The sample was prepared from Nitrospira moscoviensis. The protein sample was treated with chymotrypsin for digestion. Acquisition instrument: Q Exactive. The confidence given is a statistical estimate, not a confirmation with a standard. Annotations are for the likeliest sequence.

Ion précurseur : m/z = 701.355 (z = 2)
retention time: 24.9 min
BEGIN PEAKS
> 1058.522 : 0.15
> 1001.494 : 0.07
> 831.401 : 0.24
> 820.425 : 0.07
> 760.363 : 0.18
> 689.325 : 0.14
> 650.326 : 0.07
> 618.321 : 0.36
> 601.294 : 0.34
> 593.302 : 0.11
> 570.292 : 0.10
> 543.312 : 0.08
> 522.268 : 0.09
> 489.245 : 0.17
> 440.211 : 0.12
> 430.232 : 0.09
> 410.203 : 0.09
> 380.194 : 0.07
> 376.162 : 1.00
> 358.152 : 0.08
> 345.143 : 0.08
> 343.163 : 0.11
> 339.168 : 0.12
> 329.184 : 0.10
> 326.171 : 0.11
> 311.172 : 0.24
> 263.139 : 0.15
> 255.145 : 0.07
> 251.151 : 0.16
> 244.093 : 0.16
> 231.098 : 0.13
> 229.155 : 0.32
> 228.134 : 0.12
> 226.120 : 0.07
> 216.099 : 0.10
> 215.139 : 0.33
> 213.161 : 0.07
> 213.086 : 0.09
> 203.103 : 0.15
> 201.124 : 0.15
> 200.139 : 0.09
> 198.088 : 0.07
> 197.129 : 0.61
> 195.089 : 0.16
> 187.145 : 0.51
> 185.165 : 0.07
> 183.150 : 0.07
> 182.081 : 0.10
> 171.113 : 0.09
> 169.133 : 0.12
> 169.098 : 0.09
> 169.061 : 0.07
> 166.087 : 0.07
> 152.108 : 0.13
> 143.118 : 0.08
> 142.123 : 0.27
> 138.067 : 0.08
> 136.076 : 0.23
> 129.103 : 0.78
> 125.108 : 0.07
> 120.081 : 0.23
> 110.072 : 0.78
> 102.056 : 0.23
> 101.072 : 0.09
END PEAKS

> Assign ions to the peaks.
182.081 = y1 +Y, 376.162 = y3 +HG, 489.245 = y4 +I, 689.325 = y6 +AE, 760.363 = y7 +A, 831.401 = y8 +A, 1001.494 = y10 +GL, 1058.522 = y11 +G, 215.139 = b2 +LT, 358.152 = y3-H2O, 197.129 = b2-H2O, 326.171 = b3-H2O, 440.211 = b5-H2O, 187.145 = a2, 143.118 = GL-CO internal, 171.113 = GL internal, 195.089 = HG internal, 203.103 = TE-CO internal, 213.086 = TE-H2O internal, 228.134 = GGL internal, 231.098 = TE internal, 244.093 = EGG internal, 251.151 = IH internal, 343.163 = AAAE internal, 345.143 = TEGG internal, 380.194 = EIH internal, 102.056 = imm. E, 110.072 = imm. H, 136.076 = imm. Y

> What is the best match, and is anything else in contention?
1. LTEGGLAAAEIHGY (secure, 99%)

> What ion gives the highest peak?
The signal at m/z 376.162 is annotated y3: the last 3 residues (HGY), charge 1+.

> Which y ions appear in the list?
y1, y3, y4, y6, y7, y8, y10 and y11.

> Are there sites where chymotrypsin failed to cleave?
The chain stayed uncut after L1 and L6, which makes 2.